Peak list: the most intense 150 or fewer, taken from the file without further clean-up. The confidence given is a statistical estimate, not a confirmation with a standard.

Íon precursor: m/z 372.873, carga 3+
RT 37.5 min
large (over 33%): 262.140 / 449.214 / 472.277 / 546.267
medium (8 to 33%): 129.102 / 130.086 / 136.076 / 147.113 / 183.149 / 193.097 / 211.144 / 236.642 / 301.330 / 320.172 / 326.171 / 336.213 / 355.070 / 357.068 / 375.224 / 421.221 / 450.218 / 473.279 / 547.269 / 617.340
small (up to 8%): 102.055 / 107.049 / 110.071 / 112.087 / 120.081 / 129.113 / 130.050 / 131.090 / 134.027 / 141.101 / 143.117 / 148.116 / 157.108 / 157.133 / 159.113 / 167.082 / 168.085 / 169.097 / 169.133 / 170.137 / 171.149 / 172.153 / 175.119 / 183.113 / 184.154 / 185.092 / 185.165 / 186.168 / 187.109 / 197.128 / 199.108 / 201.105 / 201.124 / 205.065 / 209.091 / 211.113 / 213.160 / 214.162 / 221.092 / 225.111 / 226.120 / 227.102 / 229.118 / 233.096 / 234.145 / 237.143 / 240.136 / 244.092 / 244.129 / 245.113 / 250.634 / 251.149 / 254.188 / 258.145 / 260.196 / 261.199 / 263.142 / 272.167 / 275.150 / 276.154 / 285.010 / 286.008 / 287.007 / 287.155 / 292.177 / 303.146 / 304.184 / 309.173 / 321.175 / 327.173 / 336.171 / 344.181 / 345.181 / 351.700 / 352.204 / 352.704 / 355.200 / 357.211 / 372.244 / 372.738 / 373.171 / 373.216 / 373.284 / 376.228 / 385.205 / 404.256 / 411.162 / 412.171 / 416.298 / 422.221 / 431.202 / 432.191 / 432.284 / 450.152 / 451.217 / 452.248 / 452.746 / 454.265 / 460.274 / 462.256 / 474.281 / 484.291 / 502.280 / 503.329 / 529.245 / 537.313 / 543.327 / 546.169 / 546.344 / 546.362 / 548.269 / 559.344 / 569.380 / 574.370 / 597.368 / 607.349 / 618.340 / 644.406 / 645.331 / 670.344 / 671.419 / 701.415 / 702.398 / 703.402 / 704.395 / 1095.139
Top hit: RYEPVPLDK - very strong
Modifications: none; Chemical formula: C51H81N13O15; Calculated mass: 1115.5975 Da; Intensity explained: 69%; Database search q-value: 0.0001; Species: Mus musculus; Observed mass: 1115.597 Da
Peaks accounted for: 147.113: y1, 262.140: y2, 375.224: y3, 472.277: y4, 236.642: y4^2+, 320.172: b2, 449.214: b3, 225.111: b3^2+, 546.267: b4, 645.331: b5, 129.102: y1-H2O, 130.086: y1-NH3, 244.129: y2-H2O, 245.113: y2-NH3, 357.211: y3-H2O, 454.265: y4-H2O, 303.146: b2-NH3, 431.202: b3-H2O, 432.191: b3-NH3, 529.245: b4-NH3, 129.113: a1, 292.177: a2, 421.221: a3, 617.340: a5, 169.133: int(PV-CO), 183.149: int(PL-CO), 197.128: int(PV), 199.108: int(EP-CO), 201.124: int(LD-CO), 209.091: int(EP-H2O), 211.144: int(PL), 227.102: int(EP), 229.118: int(LD), 326.171: int(EPV), 102.055: imm. E, 112.087: imm. R-NH3, 136.076: imm. Y, 131.090: y1-NH3 M+1, 148.116: y1 M+1, 170.137: int(PV-CO) M+1, 184.154: int(PL-CO) M+1, 237.143: y4^2+ M+1, 263.142: y2 M+1, 321.175: b2 M+1, 327.173: int(EPV) M+1, 376.228: y3 M+1, 422.221: a3 M+1, 450.218: b3 M+1, 451.217: b3 M+2, 473.279: y4 M+1, 474.281: y4 M+2, 547.269: b4 M+1, 548.269: b4 M+2, 618.340: a5 M+1

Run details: Sample: Mus musculus. Recorded for this sample: strain: C57BL/10J; extract: SDS lysate, MED FASP LysC and trypsin digest. Proteins were cut into peptides with trypsin. Peptides were fragmented with HCD and the spectra were recorded on Q Exactive HF.